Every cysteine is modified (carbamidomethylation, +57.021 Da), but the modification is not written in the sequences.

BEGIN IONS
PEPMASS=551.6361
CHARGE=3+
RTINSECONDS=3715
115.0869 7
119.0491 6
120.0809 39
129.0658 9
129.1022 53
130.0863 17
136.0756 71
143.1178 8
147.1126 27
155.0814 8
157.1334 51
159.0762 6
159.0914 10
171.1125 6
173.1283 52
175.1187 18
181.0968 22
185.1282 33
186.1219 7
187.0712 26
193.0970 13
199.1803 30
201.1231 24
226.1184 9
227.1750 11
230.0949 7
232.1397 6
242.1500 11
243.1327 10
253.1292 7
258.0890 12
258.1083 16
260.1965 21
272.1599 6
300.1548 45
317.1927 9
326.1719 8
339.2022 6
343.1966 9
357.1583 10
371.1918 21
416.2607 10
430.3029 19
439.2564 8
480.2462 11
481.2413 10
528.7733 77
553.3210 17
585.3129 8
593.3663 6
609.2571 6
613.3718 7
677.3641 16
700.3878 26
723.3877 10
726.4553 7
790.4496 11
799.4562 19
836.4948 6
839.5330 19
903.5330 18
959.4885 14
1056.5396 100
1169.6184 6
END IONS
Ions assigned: 175.1187 (y(1)); 317.1927 (y(3)); 416.2607 (y(4)); 553.3210 (y(5)); 700.3878 (y(6)); 799.4562 (y(7)); 959.4885 (y(8)); 480.2462 (y(8)++); 1056.5396 (y(9)); 528.7733 (y(9)++); 1169.6184 (y(10)); 585.3129 (y(10)++); 185.1282 (b(2)); 242.1500 (b(3)); 371.1918 (b(4)); 157.1334 (a(2)); 343.1966 (a(4)); 258.1083 (AGE internal); 300.1548 (GEL internal); 357.1583 (PCV internal); 120.0809 (Imm-F)
Rank 1: IAGELLPCVFHVAAR
Match probability: 0.99
Chemical formula: C75H121N21O19S
Theoretical neutral mass: 1651.8868 Da
Error: -0.2 ppm
Backbone bonds with an ion: 12 of 14
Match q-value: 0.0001
Observed mass: 1651.886 Da
Stretches of unproven order: I1-A2

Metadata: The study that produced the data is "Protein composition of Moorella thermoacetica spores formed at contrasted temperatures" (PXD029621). Species of origin: Moorella thermoacetica ATCC 39073. The study asks how sporulation temperature affects the structure and protein composition of Moorella thermoacetica spores. Spores were produced at the optimal (55 °C) or low-limit (45 °C) temperature, and total spore protein extracts were compared by label-free shotgun proteomics on three biological replicates per temperature. Conditions of this sample: strain: ATCC 39073; material: spores; treatment: sporulation at 55 °C; medium: meat liver agar; extract: total spore protein extract. Proteins were subjected to digestion with trypsin. Fragment spectra were generated by HCD and measured on Exactive Plus.